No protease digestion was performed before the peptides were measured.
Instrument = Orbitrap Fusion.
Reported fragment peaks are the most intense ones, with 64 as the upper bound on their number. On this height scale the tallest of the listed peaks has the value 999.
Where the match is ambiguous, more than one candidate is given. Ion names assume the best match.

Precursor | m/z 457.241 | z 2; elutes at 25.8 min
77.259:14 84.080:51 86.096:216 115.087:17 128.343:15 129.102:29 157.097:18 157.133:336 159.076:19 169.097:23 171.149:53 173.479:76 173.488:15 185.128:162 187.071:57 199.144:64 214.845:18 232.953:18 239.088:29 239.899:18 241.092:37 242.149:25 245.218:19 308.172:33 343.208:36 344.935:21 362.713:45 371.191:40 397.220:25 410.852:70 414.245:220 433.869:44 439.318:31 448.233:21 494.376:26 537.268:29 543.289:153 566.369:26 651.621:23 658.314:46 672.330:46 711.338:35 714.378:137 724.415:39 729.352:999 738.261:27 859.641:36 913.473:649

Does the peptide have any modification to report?
No, there is none to report.

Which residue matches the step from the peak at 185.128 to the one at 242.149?
For a gap of 57.021, the match is glycine (G), with residue mass 57.021.

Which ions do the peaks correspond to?
imm(L/I) 86.096, a2 157.133, int(GE-CO) 159.076, int(PA) 169.097, b2 185.128, int(GE) 187.071, b3 242.149, b4 371.191, y4-NH3 397.220, y4 414.245, p-H2O^2+ 448.233, y5 543.289, y6 672.330, y7-H2O 711.338, y7 729.352, p 913.473

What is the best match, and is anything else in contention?
- ALGEEPARA	98%

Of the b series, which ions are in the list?
b2, b3 and b4.